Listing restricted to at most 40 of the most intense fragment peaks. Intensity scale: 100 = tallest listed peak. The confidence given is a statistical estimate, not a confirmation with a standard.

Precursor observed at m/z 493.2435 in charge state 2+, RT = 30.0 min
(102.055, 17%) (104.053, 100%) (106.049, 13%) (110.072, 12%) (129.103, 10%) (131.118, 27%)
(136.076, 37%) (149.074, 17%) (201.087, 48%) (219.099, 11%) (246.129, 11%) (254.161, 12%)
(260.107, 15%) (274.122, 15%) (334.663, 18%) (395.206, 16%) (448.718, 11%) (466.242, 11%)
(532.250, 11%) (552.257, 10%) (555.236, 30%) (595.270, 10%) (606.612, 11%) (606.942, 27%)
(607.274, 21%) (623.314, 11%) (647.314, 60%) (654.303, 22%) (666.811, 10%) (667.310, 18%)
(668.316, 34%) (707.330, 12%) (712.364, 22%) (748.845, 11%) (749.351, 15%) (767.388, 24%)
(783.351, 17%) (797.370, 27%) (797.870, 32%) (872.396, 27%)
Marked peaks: {"y2 +EA": 219.099, "y7": 712.364, "y8 +C[Carbamidomethyl]": 872.396, "b2 +LC[Carbamidomethyl]": 274.122, "b5 +GSH": 555.236, "b6 +L": 668.316, "b6(2+)": 334.663, "b7 +V": 767.388, "b8(2+) +E": 448.718, "y2-18": 201.087, "a2": 246.129, "int GSHL": 395.206, "imm(E)": 102.055, "imm(H)": 110.072}
First choice: LC[Carbamidomethyl]GSHLVEA
Confidence in the match: 99%
Other contenders: none close
Elemental formula: C41H68N12O14S; Monoisotopic mass: 984.4699 Da; Precursor error: +2.6 ppm; Bonds covered: 6 of 8; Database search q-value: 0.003; Order not shown by the fragments: G3-H5

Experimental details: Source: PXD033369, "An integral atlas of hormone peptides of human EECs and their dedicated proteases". The sample originates from Homo sapiens. Experimental condition: genotype: wild type. Prep note: protease digestion skipped. Mass spectrometer: Orbitrap Exploris 480.